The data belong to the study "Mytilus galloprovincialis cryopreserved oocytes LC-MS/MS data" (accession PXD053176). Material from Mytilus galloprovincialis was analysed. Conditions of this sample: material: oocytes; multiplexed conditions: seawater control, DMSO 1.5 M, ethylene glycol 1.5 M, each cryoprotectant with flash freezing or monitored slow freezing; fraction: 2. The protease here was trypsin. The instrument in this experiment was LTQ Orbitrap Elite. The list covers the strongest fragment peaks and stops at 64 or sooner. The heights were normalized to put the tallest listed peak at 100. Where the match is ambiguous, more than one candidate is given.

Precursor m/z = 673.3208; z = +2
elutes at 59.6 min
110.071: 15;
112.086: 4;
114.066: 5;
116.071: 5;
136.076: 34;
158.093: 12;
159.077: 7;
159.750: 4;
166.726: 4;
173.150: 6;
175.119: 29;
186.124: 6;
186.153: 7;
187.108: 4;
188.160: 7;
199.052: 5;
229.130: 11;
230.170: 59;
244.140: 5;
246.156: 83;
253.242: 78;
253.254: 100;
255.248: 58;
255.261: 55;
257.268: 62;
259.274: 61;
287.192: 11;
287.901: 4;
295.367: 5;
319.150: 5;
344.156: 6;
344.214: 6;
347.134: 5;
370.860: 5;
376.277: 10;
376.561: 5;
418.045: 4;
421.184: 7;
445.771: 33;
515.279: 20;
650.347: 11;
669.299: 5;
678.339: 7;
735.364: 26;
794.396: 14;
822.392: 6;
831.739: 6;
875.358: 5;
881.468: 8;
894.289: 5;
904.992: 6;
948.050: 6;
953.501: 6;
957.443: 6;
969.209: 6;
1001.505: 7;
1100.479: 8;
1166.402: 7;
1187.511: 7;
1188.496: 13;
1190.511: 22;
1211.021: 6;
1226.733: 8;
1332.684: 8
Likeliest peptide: (tmt)-GGGGGYGSYDAR
Probability: 99%
Mods: a TMT 6/10/11-plex tag on the N-terminus | Precursor mass error: +0.7 ppm | Cleavages seen: 8 of 11 | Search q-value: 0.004 | Protein match: RNA-binding protein 4 (MGAL_10B084481, A0A8B6FIE8) | Protein positions: 171-182 | Species: Mytilus galloprovincialis | Measured neutral mass: 1344.627 Da | Stretches of unproven order: Y9-D10
Peak assignments: 175.119: y1+, 246.156: y2+, 287.192: b1+, 344.214: b2+, 515.279: b5+, 678.339: b6+, 735.364: b7+, 822.392: b8+, 1100.479: b10+, 158.093: y1-NH3+, 229.130: y2-NH3+, 344.156: y3-NH3+, 650.347: a6+, 794.396: a8+, 112.086: imm R-NH3, 136.076: imm Y, 230.170: whole tag